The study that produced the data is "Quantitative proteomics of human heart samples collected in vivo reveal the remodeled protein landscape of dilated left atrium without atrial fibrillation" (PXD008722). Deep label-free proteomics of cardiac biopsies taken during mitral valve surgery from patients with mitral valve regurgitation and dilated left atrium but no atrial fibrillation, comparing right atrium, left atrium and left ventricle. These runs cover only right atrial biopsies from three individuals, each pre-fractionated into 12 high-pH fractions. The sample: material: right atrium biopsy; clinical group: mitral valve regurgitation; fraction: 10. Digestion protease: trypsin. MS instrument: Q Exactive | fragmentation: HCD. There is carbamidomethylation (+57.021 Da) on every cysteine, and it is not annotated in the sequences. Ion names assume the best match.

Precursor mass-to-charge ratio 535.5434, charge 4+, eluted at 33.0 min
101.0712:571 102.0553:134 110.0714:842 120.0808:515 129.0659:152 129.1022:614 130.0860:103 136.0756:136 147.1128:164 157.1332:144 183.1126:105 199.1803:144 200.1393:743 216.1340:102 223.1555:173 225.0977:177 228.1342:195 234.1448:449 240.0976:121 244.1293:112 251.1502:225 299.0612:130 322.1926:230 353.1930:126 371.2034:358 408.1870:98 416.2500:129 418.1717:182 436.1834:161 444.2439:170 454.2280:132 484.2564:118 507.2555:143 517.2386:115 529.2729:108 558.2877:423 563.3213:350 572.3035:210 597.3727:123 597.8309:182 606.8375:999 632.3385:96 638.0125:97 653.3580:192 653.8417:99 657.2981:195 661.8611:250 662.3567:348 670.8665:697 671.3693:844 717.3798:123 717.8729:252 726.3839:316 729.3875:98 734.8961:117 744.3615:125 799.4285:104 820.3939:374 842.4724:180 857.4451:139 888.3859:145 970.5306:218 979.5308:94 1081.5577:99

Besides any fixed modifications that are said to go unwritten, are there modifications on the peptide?
No.

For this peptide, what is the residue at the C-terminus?
It is lysine (K).

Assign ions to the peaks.
147.1128: y(1)+ +K
234.1448: y(2)+ +S
371.2034: y(3)+ +H
597.3727: y(5)+ +II
563.3213: y(10)++
606.8375: y(11)++ +S
670.8665: y(12)++ +Q
734.8961: y(13)++ +Q
638.0125: y(17)+++
228.1342: b(2)+ +NI
558.2877: b(5)+ +KDS
671.3693: b(6)+ +L
799.4285: b(7)+ +Q
129.1022: y(1)-H2O+
130.0860: y(1)-NH3+
216.1340: y(2)-H2O+
353.1930: y(3)-H2O+
597.8309: y(11)-H2O++
661.8611: y(12)-H2O++
662.3567: y(12)-NH3++
726.3839: y(13)-NH3++
454.2280: b(4)-NH3+
653.3580: b(6)-H2O+
200.1393: a(2)+
223.1555: internal IH-CO
225.0977: internal HS
244.1293: internal KD
251.1502: internal IH
444.2439: internal IKDS
101.0712: imm(Q)
110.0714: imm(H)

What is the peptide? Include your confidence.
  NIKDSLQQSSGRIDIIHSK (near certain, 99%)

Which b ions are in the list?
b2, b5, b6 and b7.

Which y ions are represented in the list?
y1, y2, y3, y5, y10, y11, y12, y13 and y17.

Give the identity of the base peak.
At m/z 606.8375: y(11)++, corresponding to the last 11 residues (SSGRIDIIHSK), charge 2+.

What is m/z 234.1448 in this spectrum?
Ion: y(2)+. m/z: 234.1448. Corresponds to the last 2 residues (SK), charge 1+.